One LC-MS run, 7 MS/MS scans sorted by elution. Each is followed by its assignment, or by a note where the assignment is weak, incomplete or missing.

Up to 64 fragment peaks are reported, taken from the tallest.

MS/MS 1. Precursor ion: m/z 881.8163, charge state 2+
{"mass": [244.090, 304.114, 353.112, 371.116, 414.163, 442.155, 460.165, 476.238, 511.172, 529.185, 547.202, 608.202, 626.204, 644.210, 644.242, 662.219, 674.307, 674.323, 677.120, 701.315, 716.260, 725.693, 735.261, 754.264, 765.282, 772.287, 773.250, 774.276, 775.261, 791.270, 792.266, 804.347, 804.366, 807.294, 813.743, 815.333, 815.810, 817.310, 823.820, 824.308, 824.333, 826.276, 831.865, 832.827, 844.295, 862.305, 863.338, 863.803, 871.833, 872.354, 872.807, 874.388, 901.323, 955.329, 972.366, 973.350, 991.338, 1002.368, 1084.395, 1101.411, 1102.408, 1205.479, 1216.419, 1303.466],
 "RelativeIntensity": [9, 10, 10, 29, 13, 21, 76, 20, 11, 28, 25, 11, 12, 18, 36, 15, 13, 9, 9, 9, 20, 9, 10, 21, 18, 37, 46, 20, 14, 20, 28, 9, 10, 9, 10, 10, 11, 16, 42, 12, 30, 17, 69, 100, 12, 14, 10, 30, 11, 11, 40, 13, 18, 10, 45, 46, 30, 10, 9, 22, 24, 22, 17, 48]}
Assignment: ESDGASDEAEES(+79.97)GSQGK
ID confidence: 0.70
Alternative assignments: ESDGASDEAEESGS(+79.97)QGK (0.25)
The site of the modification is ambiguous.
Observed mass: 1761.618 Da
Fragment annotation (top candidate): {"precursor-H3PO4^2+": 832.827, "b5": 460.165, "y12": 1303.466, "b8-H2O": 773.250, "b10-H2O": 973.350, "y9": 972.366, "precursor-H2O^2+": 872.807, "y7": 772.287, "b10": 991.338, "b4-H2O": 371.116, "b6-H2O": 529.185, "b6": 547.202, "y10 iso1": 1102.408, "y12-H3PO4": 1205.479, "y10": 1101.411, "b5-H2O": 442.155, "y7-H2O": 754.264, "y5": 476.238, "y14^2+": 716.260, "b8": 791.270, "b7-H2O": 644.210, "y15-NH3^2+": 765.282, "y8": 901.323, "y11": 1216.419, "y16^2+": 817.310, "b7": 662.219, "b9": 862.305, "y9-H3PO4": 874.388, "y7-H3PO4": 674.307, "b9-H2O": 844.295, "a3": 304.114, "y9-NH3": 955.329, "y10-NH3": 1084.395, "int(DGA)": 244.090}

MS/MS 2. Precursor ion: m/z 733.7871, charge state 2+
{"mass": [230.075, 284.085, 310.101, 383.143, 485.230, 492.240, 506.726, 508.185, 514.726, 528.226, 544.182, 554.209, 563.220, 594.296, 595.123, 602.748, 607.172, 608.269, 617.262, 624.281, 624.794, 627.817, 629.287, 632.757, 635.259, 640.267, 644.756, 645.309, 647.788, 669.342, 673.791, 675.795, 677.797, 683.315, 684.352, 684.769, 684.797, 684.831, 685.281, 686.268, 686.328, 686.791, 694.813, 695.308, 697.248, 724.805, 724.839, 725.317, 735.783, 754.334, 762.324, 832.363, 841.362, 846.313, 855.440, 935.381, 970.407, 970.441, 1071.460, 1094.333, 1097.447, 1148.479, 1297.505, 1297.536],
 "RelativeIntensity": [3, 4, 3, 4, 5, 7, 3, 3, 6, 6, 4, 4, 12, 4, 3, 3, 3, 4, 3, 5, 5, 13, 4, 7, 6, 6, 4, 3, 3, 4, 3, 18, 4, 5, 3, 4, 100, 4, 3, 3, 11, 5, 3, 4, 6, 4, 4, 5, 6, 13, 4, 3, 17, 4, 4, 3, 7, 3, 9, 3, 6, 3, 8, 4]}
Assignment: VS(+79.97)ETESFDGNSSK
ID confidence: 0.98
Observed mass: 1465.560 Da
Fragment annotation: {"precursor-H3PO4^2+": 684.797, "y8": 841.362, "y7": 754.334, "y10": 1071.460, "y9": 970.407, "y5": 492.240, "b5-H3PO4": 528.226, "y12-H3PO4^2+": 635.259, "b7-H3PO4": 762.324}

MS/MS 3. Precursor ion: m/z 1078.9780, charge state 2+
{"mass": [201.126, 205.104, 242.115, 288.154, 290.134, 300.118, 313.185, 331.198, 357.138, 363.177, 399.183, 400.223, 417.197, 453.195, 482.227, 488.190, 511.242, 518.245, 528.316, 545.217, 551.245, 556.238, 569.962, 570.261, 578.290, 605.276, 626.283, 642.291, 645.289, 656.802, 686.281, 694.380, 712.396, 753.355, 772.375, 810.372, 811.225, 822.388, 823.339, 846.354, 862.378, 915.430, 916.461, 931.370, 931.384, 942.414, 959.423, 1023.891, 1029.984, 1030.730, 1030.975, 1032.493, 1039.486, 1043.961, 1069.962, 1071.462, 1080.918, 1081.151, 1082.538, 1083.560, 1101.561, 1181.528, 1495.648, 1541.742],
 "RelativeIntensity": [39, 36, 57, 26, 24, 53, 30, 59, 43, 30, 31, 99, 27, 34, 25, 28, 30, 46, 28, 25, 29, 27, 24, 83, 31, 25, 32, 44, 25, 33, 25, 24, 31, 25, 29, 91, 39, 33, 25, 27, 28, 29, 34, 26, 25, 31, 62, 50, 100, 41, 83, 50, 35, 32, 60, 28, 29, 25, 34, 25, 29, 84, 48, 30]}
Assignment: TESVTSGPMSPEGSPSKS(+79.97)PSK
ID confidence: 0.85
Observed mass: 2155.941 Da
Fragment annotation: {"precursor-H3PO4^2+": 1029.984, "y4-H3PO4": 400.223, "y7": 810.372, "b10-H2O": 959.423, "precursor-H2O^2+": 1069.962, "y3": 331.198, "int(SGP)": 242.115, "b3-H2O": 300.118, "y14": 1495.648, "b5": 518.245, "y11-H3PO4": 1082.538, "y5": 626.283, "y7-H3PO4": 712.396, "b4-H2O": 399.183, "y3-H2O": 313.185, "y5-H3PO4": 528.316, "b4": 417.197, "int(SVT)": 288.154, "b6": 605.276, "a3": 290.134}

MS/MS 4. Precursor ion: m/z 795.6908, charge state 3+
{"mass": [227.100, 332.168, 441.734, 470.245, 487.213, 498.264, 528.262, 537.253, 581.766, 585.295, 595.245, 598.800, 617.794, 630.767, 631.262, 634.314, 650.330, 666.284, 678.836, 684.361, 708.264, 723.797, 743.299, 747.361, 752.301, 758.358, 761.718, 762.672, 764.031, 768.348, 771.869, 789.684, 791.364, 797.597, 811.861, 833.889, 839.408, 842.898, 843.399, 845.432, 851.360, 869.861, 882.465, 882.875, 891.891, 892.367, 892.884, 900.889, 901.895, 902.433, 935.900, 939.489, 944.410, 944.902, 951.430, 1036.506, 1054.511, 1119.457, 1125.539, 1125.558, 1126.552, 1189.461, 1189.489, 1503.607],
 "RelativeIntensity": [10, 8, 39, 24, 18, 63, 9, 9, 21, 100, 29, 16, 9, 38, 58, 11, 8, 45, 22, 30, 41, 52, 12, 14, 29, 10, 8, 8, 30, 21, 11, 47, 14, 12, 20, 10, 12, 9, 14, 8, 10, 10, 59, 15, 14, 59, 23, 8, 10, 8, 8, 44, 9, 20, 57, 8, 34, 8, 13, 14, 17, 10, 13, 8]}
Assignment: TRGS(+79.97)PEPSPEAAADGPTVSPPER
ID confidence: 0.90
Alternative assignments: T(+79.97)RGSPEPSPEAAADGPTVSPPER (0.05)
The site of the modification is ambiguous.
Observed mass: 2384.051 Da
Fragment annotation (top candidate): {"y5": 585.295, "y4": 498.264, "b8": 892.367, "y8": 882.465, "b12^2+ iso1": 631.262, "b14^2+": 723.797, "precursor-H2O^3+": 789.684, "b13^2+": 666.284, "y9": 939.489, "b6": 708.264, "y8^2+": 441.734, "b12^2+": 630.767, "y10": 1054.511, "y6": 684.361, "b11^2+": 595.245, "b15^2+": 752.301, "y9^2+": 470.245, "b12-H3PO4^2+": 581.766, "y11 iso1": 1126.552, "y12^2+": 598.800, "b18-H2O^2+": 891.891, "y11": 1125.558, "y15^2+": 747.361, "b11": 1189.489, "y17^2+": 839.408, "b15-H2O^2+": 743.299, "y13^2+": 634.314, "int(PE)": 227.100, "b17^2+": 851.360, "b19^2+": 944.410, "b19-NH3^2+": 935.900, "b15": 1503.607, "b18^2+": 900.889, "y10-H2O": 1036.506}

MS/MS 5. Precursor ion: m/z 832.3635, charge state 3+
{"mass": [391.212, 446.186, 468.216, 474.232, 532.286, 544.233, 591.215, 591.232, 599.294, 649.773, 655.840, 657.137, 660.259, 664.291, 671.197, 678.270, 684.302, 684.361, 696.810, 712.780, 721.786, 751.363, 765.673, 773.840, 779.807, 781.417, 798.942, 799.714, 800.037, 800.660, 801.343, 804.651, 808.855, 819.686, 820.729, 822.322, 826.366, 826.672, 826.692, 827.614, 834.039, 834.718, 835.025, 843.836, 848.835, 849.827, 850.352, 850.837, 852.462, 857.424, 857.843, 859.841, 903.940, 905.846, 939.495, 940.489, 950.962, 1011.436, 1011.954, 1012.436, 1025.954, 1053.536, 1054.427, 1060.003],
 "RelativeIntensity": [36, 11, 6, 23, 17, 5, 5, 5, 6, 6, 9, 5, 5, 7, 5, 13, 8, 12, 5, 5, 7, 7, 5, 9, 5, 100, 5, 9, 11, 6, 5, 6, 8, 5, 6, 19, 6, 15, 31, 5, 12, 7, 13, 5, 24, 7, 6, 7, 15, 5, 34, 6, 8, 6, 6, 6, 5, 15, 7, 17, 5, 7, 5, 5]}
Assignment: S(+79.97)RS(+79.97)PTPPSSAGLGSNSAPPIPDSR
ID confidence: 0.40
Alternative assignments: SRS(+79.97)PT(+79.97)PPSSAGLGSNSAPPIPDSR (0.25); S(+79.97)RSPT(+79.97)PPSSAGLGSNSAPPIPDSR (0.10)
The site of the modification is ambiguous.
Observed mass: 2494.069 Da
Fragment annotation (top candidate): {"y7": 781.417, "y7^2+": 391.212, "b17^2+": 857.843, "precursor-NH3^3+": 826.692, "b17-H2O^2+": 848.835, "y4": 474.232, "b16^2+": 822.322, "b20^2+": 1011.436, "y8": 852.462, "b13^2+": 678.270, "y6": 684.361, "precursor-H3PO4^3+": 799.714, "y13^2+": 655.840, "y19^2+": 903.940, "b17-H3PO4^2+": 808.855, "b14^2+": 721.786, "y10": 1053.536, "precursor-H2O^3+": 826.366, "b12^2+": 649.773, "y9": 939.495, "y12^2+": 599.294, "b5-H3PO4": 591.232, "b5-H2O": 671.197, "b11-H3PO4^2+": 544.233, "b14-H2O^2+": 712.780}

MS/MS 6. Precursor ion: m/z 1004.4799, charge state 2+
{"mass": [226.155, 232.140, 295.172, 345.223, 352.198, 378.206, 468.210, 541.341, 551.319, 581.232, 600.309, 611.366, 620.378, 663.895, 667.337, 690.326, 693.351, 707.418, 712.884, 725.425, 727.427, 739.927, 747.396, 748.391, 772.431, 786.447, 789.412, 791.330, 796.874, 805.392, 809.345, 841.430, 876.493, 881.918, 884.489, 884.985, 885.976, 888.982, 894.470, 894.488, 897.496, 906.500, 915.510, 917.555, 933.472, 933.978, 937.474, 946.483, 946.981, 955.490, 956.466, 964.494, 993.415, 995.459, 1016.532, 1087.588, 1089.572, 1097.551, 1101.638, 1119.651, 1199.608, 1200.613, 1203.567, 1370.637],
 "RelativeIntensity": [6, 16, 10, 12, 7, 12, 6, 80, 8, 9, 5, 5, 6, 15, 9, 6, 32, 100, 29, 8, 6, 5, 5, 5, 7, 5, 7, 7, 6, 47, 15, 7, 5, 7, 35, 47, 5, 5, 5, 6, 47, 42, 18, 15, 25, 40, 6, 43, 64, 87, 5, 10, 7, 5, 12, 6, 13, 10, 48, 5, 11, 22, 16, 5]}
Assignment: DLSTS(+79.97)PKPSPIPS(+79.97)PVLGR
ID confidence: 0.90
Alternative assignments: DLS(+79.97)TSPKPSPIPS(+79.97)PVLGR (0.05)
The site of the modification is ambiguous.
Observed mass: 2006.945 Da
Fragment annotation (top candidate): {"y7-H3PO4": 707.418, "precursor-H3PO4^2+": 955.490, "y5": 541.341, "y17^2+": 946.981, "y11-H3PO4": 1101.638, "y7": 805.392, "y13^2+": 712.884, "b11": 1203.567, "y2": 232.140, "y13-H3PO4^2+": 663.895, "y9-H3PO4": 917.555, "b7": 809.345, "y3": 345.223, "y11": 1199.608, "y11-H3PO4^2+": 551.319, "b7-H2O": 791.330, "b9": 993.415, "y16-H3PO4^2+": 841.430, "y16-NH3^2+": 881.918, "int(PK)": 226.155, "int(PKPSPI)": 620.378, "y6-H2O": 690.326, "precursor-H2O^2+": 995.459, "y11^2+": 600.309, "y14-H3PO4^2+": 747.396}

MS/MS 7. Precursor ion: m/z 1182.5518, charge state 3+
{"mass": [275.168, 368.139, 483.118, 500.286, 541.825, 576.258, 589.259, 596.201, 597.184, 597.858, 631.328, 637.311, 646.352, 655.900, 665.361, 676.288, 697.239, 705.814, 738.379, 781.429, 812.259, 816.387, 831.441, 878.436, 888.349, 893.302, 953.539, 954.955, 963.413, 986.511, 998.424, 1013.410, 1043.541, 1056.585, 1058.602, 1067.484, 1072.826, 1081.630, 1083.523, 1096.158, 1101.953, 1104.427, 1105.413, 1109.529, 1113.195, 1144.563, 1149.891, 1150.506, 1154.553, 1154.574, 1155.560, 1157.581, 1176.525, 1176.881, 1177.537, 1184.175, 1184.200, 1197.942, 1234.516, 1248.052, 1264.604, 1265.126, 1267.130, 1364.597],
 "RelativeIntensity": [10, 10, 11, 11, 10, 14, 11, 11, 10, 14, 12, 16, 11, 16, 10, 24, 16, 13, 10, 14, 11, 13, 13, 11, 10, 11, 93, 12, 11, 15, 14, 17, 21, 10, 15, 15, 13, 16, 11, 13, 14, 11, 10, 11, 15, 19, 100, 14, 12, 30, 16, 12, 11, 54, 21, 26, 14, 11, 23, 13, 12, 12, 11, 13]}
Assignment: IS(+79.97)ENYSDKSDIENADESSSSILKPLISPAAER
ID confidence: 0.45
Alternative assignments: ISENYS(+79.97)DKSDIENADESSSSILKPLISPAAER (0.10)
The site of the modification is ambiguous.
Observed mass: 3544.634 Da
Fragment annotation (top candidate): {"precursor-H3PO4^3+": 1149.891, "y9": 953.539, "precursor-NH3^3+": 1176.881, "b6-H3PO4": 676.288, "y10": 1081.630, "y11^2+": 597.858, "b23-H3PO4^2+": 1248.052, "y24^2+": 1265.126, "b5-H3PO4": 589.259, "precursor-H2O^3+": 1176.525, "b9": 1104.427}

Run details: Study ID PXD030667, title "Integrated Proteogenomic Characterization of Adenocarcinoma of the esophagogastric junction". Derived from Homo sapiens. Digestion protease: trypsin. The instrument used was autoflex.